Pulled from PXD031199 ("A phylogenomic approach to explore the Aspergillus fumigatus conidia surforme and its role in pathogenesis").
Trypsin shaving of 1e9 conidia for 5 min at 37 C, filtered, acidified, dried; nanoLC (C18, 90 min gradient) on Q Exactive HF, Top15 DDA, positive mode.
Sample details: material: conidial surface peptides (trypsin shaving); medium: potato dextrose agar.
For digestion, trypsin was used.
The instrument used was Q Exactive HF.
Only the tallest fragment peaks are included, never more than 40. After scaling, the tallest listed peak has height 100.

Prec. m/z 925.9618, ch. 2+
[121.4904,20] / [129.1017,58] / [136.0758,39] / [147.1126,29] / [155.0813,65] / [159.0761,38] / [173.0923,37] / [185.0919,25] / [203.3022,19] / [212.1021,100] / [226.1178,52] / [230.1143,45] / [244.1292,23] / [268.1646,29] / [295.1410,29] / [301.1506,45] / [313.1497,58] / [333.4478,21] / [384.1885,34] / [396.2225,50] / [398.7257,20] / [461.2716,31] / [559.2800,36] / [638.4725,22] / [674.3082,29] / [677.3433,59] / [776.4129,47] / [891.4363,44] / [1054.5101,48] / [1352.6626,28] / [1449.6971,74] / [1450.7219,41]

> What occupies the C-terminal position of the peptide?
Lysine, symbol K.

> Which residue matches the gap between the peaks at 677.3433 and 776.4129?
The spacing of 99.0696 matches valine (V), whose residue mass is 99.0684.

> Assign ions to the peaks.
* 147.1126 = y1 +K
* 461.2716 = y5
* 677.3433 = y7 +SE
* 776.4129 = y8 +V
* 891.4363 = y9 +D
* 1054.5101 = y10 +Y
* 1352.6626 = y13 +GLQ
* 1449.6971 = y14 +P
* 159.0761 = b2 +AS
* 230.1143 = b3 +A
* 301.1506 = b4 +A
* 129.1017 = y1-18
* 212.1021 = b3-18
* 384.1885 = b5-18
* 155.0813 = internal PG
* 173.0923 = internal AT
* 226.1178 = internal AAT-18
* 244.1292 = internal AAT
* 268.1646 = internal PGL
* 396.2225 = internal PGLQ
* 674.3082 = internal PGLQYD
* 136.0758 = imm Y

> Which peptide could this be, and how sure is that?
1. ASAATPGLQYDVSESAGVK (prob. 99%)

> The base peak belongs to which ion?
The m/z 212.1021 peak is b3-18, meaning the first 3 residues (ASA), charge 1+ after loss of water.

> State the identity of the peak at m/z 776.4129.
You are looking at y8 at m/z 776.4129, which corresponds to the last 8 residues (VSESAGVK), charge 1+.

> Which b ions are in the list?
b2, b3 and b4.